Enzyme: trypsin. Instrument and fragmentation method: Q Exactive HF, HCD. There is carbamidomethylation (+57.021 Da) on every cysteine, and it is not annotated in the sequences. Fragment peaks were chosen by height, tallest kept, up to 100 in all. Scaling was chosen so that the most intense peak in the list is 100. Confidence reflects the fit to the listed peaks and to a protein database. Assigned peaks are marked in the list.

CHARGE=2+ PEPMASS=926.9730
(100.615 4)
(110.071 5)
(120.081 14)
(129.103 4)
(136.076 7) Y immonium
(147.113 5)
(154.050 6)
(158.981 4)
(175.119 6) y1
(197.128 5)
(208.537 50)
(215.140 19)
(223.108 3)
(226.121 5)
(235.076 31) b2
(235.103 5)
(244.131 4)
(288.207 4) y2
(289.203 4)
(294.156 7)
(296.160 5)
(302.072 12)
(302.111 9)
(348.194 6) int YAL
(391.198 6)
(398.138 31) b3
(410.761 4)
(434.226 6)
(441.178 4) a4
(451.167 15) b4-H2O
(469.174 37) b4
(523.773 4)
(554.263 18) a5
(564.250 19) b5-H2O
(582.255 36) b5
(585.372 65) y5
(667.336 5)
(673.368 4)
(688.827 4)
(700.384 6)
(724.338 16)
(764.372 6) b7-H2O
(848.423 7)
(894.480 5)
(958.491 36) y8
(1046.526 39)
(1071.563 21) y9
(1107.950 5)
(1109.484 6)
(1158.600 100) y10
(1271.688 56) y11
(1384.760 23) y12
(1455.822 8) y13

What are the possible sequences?
SM(+15.99)YALISLEEDPSLLR (near certain, 99%)